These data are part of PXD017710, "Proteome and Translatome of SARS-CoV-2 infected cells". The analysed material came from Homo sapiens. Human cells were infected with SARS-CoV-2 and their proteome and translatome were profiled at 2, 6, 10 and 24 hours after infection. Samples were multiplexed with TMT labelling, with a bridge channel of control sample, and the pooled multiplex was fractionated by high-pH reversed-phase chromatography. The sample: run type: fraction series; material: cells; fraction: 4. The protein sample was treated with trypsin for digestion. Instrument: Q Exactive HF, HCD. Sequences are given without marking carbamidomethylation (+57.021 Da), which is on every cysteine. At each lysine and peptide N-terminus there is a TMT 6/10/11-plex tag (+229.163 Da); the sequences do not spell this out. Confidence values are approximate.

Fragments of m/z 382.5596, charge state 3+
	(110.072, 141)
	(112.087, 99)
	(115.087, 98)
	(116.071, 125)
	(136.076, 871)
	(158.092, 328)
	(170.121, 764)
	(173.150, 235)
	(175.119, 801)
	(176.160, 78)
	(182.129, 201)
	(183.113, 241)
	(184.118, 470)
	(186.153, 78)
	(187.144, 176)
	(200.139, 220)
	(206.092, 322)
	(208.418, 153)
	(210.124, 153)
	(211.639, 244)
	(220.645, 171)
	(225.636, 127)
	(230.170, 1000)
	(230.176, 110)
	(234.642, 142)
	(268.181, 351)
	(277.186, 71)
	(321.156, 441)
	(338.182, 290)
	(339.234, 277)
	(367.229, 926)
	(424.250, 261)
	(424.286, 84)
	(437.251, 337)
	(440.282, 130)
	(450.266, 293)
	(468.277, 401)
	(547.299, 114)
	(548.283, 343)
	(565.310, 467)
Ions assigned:
m/z 110.07: imm. H
m/z 112.09: imm. R-NH3
m/z 136.08: imm. Y
m/z 158.09: y1-NH3
m/z 175.12: y1
m/z 184.12: b1(2+)
m/z 225.64: b2-H2O(2+)
m/z 230.17: cleaved tag
m/z 234.64: b2(2+)
m/z 321.16: y2-NH3
m/z 338.18: y2
m/z 339.23: a1
m/z 367.23: b1
m/z 437.25: y3
m/z 440.28: a2
m/z 450.27: b2-H2O
m/z 468.28: b2
m/z 547.30: y4-H2O
m/z 548.28: y4-NH3
m/z 565.31: y4
Best hit: HTIQVYR - 99%
PTMs: only the fixed ones
Formula: C49[13C]4H85N14[15N]O13
Calculated monoisotopic mass: 1144.6556 Da
Share of listed intensity explained: 66%
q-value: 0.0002
Stretches of unproven order: none